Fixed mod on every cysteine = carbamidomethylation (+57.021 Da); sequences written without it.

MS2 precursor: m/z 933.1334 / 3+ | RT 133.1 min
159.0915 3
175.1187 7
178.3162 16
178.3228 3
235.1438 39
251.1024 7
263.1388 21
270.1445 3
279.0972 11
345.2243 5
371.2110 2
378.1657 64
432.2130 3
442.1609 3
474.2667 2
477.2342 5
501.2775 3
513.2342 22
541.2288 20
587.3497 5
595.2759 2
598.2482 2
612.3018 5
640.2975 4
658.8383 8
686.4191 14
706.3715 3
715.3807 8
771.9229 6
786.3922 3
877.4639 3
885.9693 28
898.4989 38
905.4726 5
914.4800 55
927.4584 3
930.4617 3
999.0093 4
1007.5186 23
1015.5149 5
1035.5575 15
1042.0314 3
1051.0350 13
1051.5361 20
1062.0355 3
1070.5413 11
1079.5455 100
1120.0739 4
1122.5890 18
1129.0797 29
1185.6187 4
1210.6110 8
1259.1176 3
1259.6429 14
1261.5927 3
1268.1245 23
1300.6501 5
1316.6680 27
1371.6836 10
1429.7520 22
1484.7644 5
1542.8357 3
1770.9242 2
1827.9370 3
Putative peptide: YVDYVGSWGPMILGHSHPDVLEAVR
Conf.: 99%
Runners-up: none close
Modified residues: none
Formula: C128H189N33O36S
Theoretical neutral mass: 2796.3694 Da
Explained intensity: 90%
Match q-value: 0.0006
Order not fixed by the main ion series: Y1-V2, P10-M11, P18-D19, A23-V24
Fragment matches: y20²⁺ = 1079.5455, b3 = 378.1657, y17²⁺ = 914.4800, a2 = 235.1438, y8 = 898.4989, y21²⁺ = 1129.0797, y16²⁺ = 885.9693, y12 = 1316.6680, y23²⁺ = 1268.1245, y18²⁺ = 1007.5186, a4 = 513.2342, y13 = 1429.7520, b2 = 263.1388, b4 = 541.2288, y19²⁺ 13C = 1051.5361, y10 = 1122.5890, y9 = 1035.5575, y11 = 1259.6429, y6 = 686.4191, y19²⁺ = 1051.0350, int. DY = 279.0972, y20-H2O²⁺ = 1070.5413, y13²⁺ = 715.3807, y12²⁺ = 658.8383, y22²⁺ = 1210.6110, int. DY-CO = 251.1024, y1 = 175.1187, y14²⁺ = 771.9229, y3 = 345.2243, int. VDYV = 477.2342, a5 = 612.3018, y5 = 587.3497, y17-H2O²⁺ = 905.4726, y21-H2O²⁺ = 1120.0739, y18-NH3²⁺ = 999.0093, b5 = 640.2975, imm W = 159.0915, y14 = 1542.8357, y23-H2O²⁺ = 1259.1176, y19-H2O²⁺ = 1042.0314, y13-H2O²⁺ = 706.3715, y16-NH3²⁺ = 877.4639, parent-NH3³⁺ = 927.4584, y17 = 1827.9370, y16 = 1770.9242, y4 = 474.2667
Another precursor seems to contribute: TPALLADGLANDVAEQLR, 2+, precursor 934.00. Ions: b3 = 270.1445, y9 = 1015.5149, y11 = 1185.6187, y12 = 1300.6501, y13 = 1371.6836, y14 = 1484.7644

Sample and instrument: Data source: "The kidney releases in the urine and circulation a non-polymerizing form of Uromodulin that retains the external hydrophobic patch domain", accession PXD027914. The sample: organism: Homo sapiens; method: Orbitrap Fusion Lumos, trypsin digest, EThcD. The sample was digested using trypsin. The fragmentation method was HCD.